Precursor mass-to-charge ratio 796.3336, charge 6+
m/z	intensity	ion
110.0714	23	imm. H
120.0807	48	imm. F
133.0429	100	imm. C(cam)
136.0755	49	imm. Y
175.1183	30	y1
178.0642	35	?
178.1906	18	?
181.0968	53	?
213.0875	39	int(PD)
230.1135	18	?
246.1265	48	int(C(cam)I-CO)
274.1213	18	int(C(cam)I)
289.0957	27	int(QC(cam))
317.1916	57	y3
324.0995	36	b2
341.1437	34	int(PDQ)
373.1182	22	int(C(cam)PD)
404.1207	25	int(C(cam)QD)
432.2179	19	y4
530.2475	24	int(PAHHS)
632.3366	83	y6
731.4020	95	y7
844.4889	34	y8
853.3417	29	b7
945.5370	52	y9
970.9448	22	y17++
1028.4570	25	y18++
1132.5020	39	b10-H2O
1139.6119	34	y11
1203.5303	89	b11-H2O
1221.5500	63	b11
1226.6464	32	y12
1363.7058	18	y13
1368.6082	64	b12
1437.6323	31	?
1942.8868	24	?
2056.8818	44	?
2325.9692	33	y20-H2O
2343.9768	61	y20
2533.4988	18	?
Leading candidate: YC(cam)PAHHSPLSAFC(cam)C(cam)PDQQC(cam)IC(cam)QDC(cam)C(cam)QEHSGHTIVSLDAAR
Probability: 90%
Close rivals: none found
Backbone bonds with an ion: 17 of 39; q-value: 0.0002; Precursor neutral mass: 4771.958 Da; Order not fixed by the main ion series: Y1-C2, P3-S7, P8-A11, C13-I20, C21-Q22, C24-E27, G30-H31, S35-L36

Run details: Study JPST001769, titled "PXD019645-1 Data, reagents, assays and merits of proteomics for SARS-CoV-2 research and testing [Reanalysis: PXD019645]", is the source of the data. The proteins were cleaved with trypsin. Mass spectrometer: Orbitrap Fusion Lumos.